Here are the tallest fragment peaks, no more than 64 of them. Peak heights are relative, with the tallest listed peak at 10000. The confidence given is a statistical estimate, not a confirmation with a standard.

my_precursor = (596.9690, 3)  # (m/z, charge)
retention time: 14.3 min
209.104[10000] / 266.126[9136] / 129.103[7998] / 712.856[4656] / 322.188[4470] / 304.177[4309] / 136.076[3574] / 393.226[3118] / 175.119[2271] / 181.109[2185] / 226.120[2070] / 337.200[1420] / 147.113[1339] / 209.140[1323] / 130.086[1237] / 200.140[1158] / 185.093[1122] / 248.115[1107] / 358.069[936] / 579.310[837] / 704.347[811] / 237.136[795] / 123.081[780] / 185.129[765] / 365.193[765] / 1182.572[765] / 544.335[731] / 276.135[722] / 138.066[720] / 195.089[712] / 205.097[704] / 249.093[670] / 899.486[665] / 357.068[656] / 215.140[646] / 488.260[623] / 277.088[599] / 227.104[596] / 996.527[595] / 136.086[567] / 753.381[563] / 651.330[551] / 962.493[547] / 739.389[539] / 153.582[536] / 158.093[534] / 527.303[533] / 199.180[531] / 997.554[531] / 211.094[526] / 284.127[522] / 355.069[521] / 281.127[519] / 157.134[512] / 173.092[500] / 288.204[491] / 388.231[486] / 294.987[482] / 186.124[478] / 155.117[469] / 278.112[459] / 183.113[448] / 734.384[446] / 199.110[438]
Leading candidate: AGHVPQWEQPDRVNR, fairly high, 90%
Calculated monoisotopic mass: 1787.8816 Da | Precursor mass error: +2.0 ppm | Cleavages seen: 5 of 14 | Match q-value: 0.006 | Source protein: Putative 2-hydroxy-6-ketonona-2,4-dienedioate hydrolase (NITMOv2_1094, A0A0K2G9B0) | Taxon: Nitrospira moscoviensis | Measured neutral mass: 1787.885 Da | Residues whose order the peaks leave open: A1-H3, P5-D11, V13-N14
Peak identities: y1-NH3 = 158.093, y1 = 175.119, b3-H2O = 248.115, b3 = 266.126, a4 = 337.200, b4 = 365.193, y3 = 388.231, y4-NH3 = 527.303, y4 = 544.335, y11-NH3++ = 704.347, y11++ = 712.856, y6-NH3 = 739.389, y12-H2O++ = 753.381, y9-NH3 = 1182.572

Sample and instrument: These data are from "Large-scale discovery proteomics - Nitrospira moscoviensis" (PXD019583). The sample originates from Nitrospira moscoviensis. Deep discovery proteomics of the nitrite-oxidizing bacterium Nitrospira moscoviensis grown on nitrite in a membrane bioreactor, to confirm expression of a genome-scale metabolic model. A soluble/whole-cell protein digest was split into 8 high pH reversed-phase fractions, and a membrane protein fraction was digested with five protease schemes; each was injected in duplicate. Conditions of this sample: strain: M-1; genome: NZ_CP011801.1; material: cells; medium: NOB mineral salts medium with nitrite; setting: membrane bioreactor, steady state; extract: membrane protein fraction (DDM solubilised). The digesting enzyme was trypsin. Instrument | Q Exactive.